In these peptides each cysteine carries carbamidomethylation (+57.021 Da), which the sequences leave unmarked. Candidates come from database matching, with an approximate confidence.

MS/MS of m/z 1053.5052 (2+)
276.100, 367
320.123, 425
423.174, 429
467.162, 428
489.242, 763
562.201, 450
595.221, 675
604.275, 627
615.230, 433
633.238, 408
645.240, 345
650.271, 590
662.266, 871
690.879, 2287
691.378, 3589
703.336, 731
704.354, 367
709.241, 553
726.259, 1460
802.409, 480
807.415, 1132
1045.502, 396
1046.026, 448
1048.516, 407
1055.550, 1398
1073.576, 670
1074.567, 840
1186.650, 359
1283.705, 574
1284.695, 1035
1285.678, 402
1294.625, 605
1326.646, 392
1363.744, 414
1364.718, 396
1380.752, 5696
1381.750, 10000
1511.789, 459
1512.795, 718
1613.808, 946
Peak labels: 489.242 is y4 | 604.275 is y5 | 703.336 is y6 | 802.409 is y7 | 1073.576 is y10 | 1186.650 is y11 | 1283.705 is y12 | 1380.752 is y13 | 690.879 is y13^2 | 1511.789 is y14 | 320.123 is b3 | 467.162 is b4 | 595.221 is b5 | 726.259 is b6 | 1055.550 is y10-18 | 1363.744 is y13-17 | 662.266 is b6-64 | 709.241 is b6-17 | 276.100 is M[+15.9949]Q internal | 423.174 is FM[+15.9949]Q internal | 691.378 is y13^2 iso1 | 1512.795 is y14 iso1
First choice: GDFM[+15.9949]QMPPLGTLVVDEQGR - 0.99
Formula: C90H144N24O30S2 | Monoisotopic mass: 2104.9922 Da | Error: +1.7 ppm | Protein's organism: Myxococcus xanthus | Precursor neutral mass: 2104.996 Da

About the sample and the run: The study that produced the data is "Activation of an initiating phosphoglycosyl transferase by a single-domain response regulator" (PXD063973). The origin of the sample is Myxococcus xanthus DK 1622. Conditions of this sample: strain: DK1622 background; material: cells. Proteins were proteolysed with trypsin. MS2 spectra: HCD, acquired on Orbitrap Exploris 480.